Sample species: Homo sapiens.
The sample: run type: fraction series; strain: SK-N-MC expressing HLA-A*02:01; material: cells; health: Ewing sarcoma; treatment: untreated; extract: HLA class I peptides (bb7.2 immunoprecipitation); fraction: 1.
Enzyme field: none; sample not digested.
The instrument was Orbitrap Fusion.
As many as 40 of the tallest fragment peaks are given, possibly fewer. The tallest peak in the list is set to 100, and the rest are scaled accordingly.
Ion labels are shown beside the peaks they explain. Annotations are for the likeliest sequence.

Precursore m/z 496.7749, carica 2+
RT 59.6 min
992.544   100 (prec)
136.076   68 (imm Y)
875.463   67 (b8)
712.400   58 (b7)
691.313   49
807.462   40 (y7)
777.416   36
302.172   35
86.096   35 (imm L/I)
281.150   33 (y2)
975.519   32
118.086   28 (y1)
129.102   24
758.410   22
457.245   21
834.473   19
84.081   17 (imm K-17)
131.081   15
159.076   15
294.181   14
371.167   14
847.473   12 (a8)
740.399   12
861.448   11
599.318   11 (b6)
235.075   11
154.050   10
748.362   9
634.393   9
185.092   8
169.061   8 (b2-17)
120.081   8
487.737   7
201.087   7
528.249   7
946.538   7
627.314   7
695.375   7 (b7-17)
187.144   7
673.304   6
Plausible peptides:
- GQDKLGIYV	high, 98%
PTMs: none
Chemical formula: C45H73N11O14
Precursor mass error: +1.4 ppm
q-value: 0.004
From protein: Afadin (AFDN, P55196)
Taxon: Homo sapiens
Residues the ladder does not order: G1-Q2, D3-G6
Likely also present: SM[Oxidation]PPVYPSV [z=2] - b2 235.075, y3 302.172, b5 528.249, b6 691.313, y7 758.410